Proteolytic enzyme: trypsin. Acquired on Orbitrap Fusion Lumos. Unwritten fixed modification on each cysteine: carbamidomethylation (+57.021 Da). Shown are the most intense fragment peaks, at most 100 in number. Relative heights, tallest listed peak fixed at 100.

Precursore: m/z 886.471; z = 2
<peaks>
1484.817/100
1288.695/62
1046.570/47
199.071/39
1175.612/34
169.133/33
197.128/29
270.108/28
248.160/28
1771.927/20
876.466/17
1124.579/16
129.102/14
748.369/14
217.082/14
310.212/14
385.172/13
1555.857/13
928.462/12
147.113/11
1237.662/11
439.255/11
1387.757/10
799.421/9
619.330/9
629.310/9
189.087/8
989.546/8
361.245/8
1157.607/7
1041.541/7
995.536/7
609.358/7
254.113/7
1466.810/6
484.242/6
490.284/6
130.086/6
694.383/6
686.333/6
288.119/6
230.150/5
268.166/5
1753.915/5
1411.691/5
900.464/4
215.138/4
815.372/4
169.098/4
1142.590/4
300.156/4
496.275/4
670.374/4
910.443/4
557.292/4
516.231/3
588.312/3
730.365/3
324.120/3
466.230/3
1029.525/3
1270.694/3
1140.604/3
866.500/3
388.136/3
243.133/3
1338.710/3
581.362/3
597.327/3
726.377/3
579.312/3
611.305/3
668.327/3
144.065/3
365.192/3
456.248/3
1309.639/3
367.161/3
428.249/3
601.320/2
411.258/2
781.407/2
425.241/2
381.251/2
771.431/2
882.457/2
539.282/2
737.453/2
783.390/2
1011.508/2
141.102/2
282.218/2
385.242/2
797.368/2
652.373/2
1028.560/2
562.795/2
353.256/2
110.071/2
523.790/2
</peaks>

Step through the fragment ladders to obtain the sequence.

Precursor m/z = 886.471, charge = 2+, neutral mass = 1770.927 Da.

Reading from the C-terminal end, the y series starts at water plus a proton (19.018):
y1 147.113: +128.095 = K
y2 248.160: +101.047 = T
y3 361.245: +113.085 = L/I
y4 490.284: +129.039 = E
y5 619.330: +129.046 = E
y6 748.369: +129.039 = E
y7 876.466: +128.097 = K
y8 989.546: +113.080 = L/I
y9 1046.570: +57.024 = G
y10 1175.612: +129.042 = E
y11 1288.695: +113.083 = L/I
y12 1387.757: +99.062 = V
y13 1484.817: +97.060 = P
y14 1555.857: +71.040 = A
Intact peptide (MH+) less the final y ion: 216.08 = perhaps D + T, or E + S (order unknown)

Beginning at a proton (1.007), read the b ions from the N-terminus:
b2 217.082: +216.075 = perhaps D + T, or E + S (order unknown)
b3 288.119: +71.037 = A
b4 385.172: +97.053 = P
b5 484.242: +99.070 = V
b6 597.327: +113.085 = L/I
b7 726.377: +129.050 = E
b8 783.390: +57.013 = G
b? 1411.691: +628.301 = a gap that this step does not resolve
Spacing between the final b ion and MH+ minus water: 342.23 = a gap that this step does not resolve

That gives [gap 216.075]APVLEGLKEEELTK; these steps do not settle the rest. Mass does not tell L from I, so L stands for either.

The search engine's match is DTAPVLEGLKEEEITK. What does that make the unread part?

The gap of 216.075 is DT, calculated 216.075.
Whole peptide: calculated 1770.925 Da, measured 1770.927.

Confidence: secure, 99%
Fragment assignments: y1-H2O 129.102; y1-NH3 130.086; internal AP-CO 141.102; y1 147.113; internal AP 169.098; internal PV-CO 169.133; a2 189.087; internal PV 197.128; b2-H2O 199.071; internal IT 215.138; b2 217.082; y2-H2O 230.150; internal LE 243.133; y2 248.160; internal APV 268.166; b3-H2O 270.108; b3 288.119; internal LEG 300.156; internal PVL 310.212; y3 361.245; b4-H2O 367.161; internal APVL 381.251; b4 385.172; internal EEE 388.136; internal EGLK 428.249; internal PVLE 439.255; a5 456.248; b5-H2O 466.230; b5 484.242; y4 490.284; internal PVLEG 496.275; internal KEEE 516.231; y9(2+) 523.790; b6-H2O 579.312; y10(2+) 588.312; b6 597.327; y5-H2O 601.320; internal PVLEGL 609.358; y5 619.330; y12(2+) 694.383; b7 726.377; y6-H2O 730.365; y6 748.369; b8 783.390; y7 876.466; y8 989.546; y9-H2O 1028.560; y9 1046.570; y10-H2O 1157.607; y10 1175.612; y11-H2O 1270.694; y11 1288.695; y12 1387.757; b13 1411.691; y13-H2O 1466.810; y13 1484.817; y14 1555.857; parent 1771.927